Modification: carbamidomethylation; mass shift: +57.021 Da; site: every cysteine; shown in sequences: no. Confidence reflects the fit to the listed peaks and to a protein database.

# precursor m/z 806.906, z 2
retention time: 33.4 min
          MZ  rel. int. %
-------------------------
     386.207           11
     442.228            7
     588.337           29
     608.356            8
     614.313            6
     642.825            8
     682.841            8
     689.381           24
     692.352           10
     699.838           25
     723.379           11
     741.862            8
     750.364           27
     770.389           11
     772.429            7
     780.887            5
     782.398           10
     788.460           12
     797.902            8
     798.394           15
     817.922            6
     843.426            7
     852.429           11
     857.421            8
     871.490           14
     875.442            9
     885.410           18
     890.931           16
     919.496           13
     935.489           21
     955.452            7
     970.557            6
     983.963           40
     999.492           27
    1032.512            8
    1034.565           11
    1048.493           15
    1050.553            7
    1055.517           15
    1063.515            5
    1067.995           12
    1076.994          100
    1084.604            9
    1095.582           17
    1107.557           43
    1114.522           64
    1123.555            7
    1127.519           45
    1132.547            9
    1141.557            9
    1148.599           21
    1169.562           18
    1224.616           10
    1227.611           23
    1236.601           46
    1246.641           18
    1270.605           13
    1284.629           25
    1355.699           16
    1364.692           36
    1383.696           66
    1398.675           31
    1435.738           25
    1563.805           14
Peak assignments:
y6: 608.356
y7 +D: 723.379
y8 +E: 852.429
y9 +F: 999.492
y10 +D: 1114.522
y11 +L: 1227.611
y12 +G: 1284.629
y12^2+: 642.825
y13 +N: 1398.675
y13^2+: 699.838
y14^2+ +T: 750.364
b4: 386.207
b6 +LD: 614.313
b11: 1246.641
b12 +H: 1383.696
b12^2+: 692.352
y14-NH3^2+: 741.862
a12: 1355.699
p-H2O^2+: 797.902
p-NH3^2+: 798.394
Possible sequences:
  ITNGLDFEDKLHPGG (firm, 99%)
Mods: none
Monoisotopic mass: 1611.7893 Da
Matched intensity: 35%
Bond coverage: 11 of 14
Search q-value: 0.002
Observed mass: 1611.797 Da
Peptide ends: one end was not made by the enzyme
Residues whose order the peaks leave open: K10-L11, P13-G15

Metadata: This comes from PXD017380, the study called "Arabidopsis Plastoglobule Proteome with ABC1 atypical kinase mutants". Sample: Arabidopsis thaliana. The study asks how loss of ABC1 atypical kinases changes the protein composition of chloroplast plastoglobules and thylakoids in Arabidopsis. Wild type and null mutants abc1k1, abc1k3 and abc1k6 were grown on soil, and plastoglobule and thylakoid proteins were separated on two gels (biological replicates). Each lane was cut into gel slices and analysed by label-free LC-MS/MS. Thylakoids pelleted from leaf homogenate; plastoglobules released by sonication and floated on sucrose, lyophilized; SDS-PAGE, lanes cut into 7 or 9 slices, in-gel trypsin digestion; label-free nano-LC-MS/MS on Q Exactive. Experimental condition: strain: Col-0; time: 2.5 weeks growth; medium: soil, 16 hour photoperiod. Digested with trypsin. The data come from Q Exactive.